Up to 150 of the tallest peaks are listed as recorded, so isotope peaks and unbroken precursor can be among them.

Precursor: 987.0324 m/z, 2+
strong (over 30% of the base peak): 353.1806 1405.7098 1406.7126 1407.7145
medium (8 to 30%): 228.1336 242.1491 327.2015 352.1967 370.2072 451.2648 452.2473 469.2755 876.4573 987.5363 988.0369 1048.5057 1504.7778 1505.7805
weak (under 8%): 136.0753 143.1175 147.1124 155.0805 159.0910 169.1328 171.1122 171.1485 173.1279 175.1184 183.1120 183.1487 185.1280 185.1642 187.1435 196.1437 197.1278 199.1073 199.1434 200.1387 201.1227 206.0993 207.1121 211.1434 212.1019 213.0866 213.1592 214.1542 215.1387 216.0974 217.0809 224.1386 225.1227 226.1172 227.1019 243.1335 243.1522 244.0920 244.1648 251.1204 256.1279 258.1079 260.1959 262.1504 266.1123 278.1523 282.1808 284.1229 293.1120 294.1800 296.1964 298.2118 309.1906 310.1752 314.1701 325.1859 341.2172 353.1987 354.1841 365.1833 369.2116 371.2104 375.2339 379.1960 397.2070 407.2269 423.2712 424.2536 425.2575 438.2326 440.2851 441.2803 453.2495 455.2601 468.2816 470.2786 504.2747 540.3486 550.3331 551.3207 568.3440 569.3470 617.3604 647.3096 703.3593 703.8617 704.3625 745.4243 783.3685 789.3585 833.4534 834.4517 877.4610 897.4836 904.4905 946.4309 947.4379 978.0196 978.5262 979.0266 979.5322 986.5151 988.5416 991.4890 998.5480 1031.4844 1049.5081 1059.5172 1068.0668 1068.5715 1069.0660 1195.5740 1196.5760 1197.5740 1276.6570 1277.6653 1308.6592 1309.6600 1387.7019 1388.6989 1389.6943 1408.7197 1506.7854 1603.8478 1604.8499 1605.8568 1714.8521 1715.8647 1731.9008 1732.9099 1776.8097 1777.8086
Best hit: QLQVVPLFGDMQIELSR
P(correct): 99%
Calculated monoisotopic mass: 1972.0452 Da
Cleavages seen: 15 of 16
Species: Sparus aurata
Neutral mass: 1972.050 Da
What each peak is:
| m/z | ion |
|---|---|
| 1405.7098 | y12 |
| 1406.7126 | y12 iso1 |
| 1407.7145 | y12 iso2 |
| 353.1806 | b3-NH3 |
| 370.2072 | b3 |
| 469.2755 | b4 |
| 242.1491 | b2 |
| 1504.7778 | y13 |
| 876.4573 | y7 |
| 1505.7805 | y13 iso1 |
| 228.1336 | int. QV |
| 452.2473 | b4-NH3 |
| 451.2648 | b4-H2O |
| 1048.5057 | y9 |
| 352.1967 | b3-H2O |
| 327.2015 | int. QVV |
| 1195.5740 | y10 |
| 424.2536 | int. QVVP |
| 214.1542 | a2 |
| 197.1278 | int. VP |
| 1604.8499 | y14 iso1 |
| 1603.8478 | y14 |
| 341.2172 | int. LQV |
| 550.3331 | b5-H2O |
| 568.3440 | b5 |
| 1196.5760 | y10 iso1 |
| 175.1184 | y1 |
| 877.4610 | y7 iso1 |
| 1506.7854 | y13 iso2 |
| 224.1386 | b2-H2O |
| 225.1227 | b2-NH3 |
| 1408.7197 | y12 iso3 |
| 200.1387 | int. QV-CO |
| 1049.5081 | y9 iso1 |
| 470.2786 | b4 iso1 |
| 354.1841 | b3-NH3 iso1 |
| 375.2339 | y3 |
| 371.2104 | b3 iso1 |
| 183.1487 | int. PL-CO |
| 703.3593 | y12++ |
| 441.2803 | a4 |
| 211.1434 | int. PL |
| 1605.8568 | y14 iso2 |
| 978.5262 | prec-H2O++ iso1 |
| 440.2851 | int. LQVV |
| 1388.6989 | y12-H2O iso1 |
| 453.2495 | b4-NH3 iso1 |
| 979.0266 | prec-H2O++ iso2 |
| 199.1434 | int. VV |
| 1387.7019 | y12-H2O |
| 183.1120 | int. LS-H2O |
| 540.3486 | a5 |
| 1308.6592 | y11 |
| 171.1485 | int. VV-CO |
| 1732.9099 | y15 iso1 |
| 215.1387 | int. IE-CO |
| 201.1227 | int. LS |
| 551.3207 | b5-NH3 |
| 1731.9008 | y15 |
| 979.5322 | prec-H2O++ iso3 |
| 425.2575 | int. QVVP iso1 |
| 169.1328 | int. VP-CO |
| 703.8617 | y12++ iso1 |
| 1309.6600 | y11 iso1 |
| 504.2747 | y4 |
| 1389.6943 | y12-H2O iso2 |
| 991.4890 | y8 |
| 569.3470 | b5 iso1 |
| 296.1964 | int. VVP |
| 1031.4844 | y9-NH3 |
| 243.1335 | int. IE |
| 262.1504 | y2 |
| 617.3604 | y5 |
| 978.0196 | prec-H2O++ |
| 745.4243 | y6 |
| 353.1987 | b3-H2O iso1 |
| 173.1279 | int. LS-CO |
| 704.3625 | y12++ iso2 |
| 1197.5740 | y10 iso2 |
| 243.1522 | b2 iso1 |

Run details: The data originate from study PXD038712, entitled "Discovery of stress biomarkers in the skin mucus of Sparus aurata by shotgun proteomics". Organism(s): Sparus aurata. The digesting enzyme was trypsin. Instrument | Q Exactive.